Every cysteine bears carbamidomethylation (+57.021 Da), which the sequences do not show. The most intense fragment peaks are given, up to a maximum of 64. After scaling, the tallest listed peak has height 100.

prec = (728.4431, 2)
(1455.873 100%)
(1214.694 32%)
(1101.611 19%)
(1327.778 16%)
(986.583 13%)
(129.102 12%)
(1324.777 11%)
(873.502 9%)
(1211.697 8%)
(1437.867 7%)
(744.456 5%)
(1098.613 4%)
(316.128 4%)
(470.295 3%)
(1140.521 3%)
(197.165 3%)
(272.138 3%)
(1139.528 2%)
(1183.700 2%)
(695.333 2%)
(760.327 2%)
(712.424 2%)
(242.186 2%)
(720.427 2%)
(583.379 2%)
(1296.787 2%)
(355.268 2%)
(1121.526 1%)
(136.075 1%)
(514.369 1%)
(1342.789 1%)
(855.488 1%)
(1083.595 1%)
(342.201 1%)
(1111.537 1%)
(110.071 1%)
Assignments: y4 514.37, y6 744.46, y7 873.50, y8 986.58, y9 1101.61, y10 1214.69, y11 1327.78, b2 242.19, b3 355.27, b4 470.30, b5 583.38, b6 712.42, b9 1098.61, b10 1211.70, b11 1324.78, y7-H2O 855.49, y9-H2O 1083.60, a10 1183.70, a11 1296.79, precursor 1455.87, internal-LLD 342.20
Possible sequences: {"KLLDLETERILL": 0.99}
Mods: none
Theoretical neutral mass: 1454.8708 Da
Mass error: +0.6 ppm
Share of listed intensity explained: 83%
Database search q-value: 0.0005
Protein match: Golgin subfamily A member 4 (GOLGA4, Q13439)
Residues: 827-838

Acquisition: Experimental condition: organism: Homo sapiens infected with Mycobacterium bovis BCG; strain: THP-1; material: macrophage-like cells (PMA-differentiated); treatment: infection with BCG-GFP; extract: HLA class I-bound peptides (W6/32 immunoprecipitation); fraction: pooled even HPLC fractions. The peptides under study were measured in the absence of a protease digestion step. Source instrument: Orbitrap Fusion Lumos.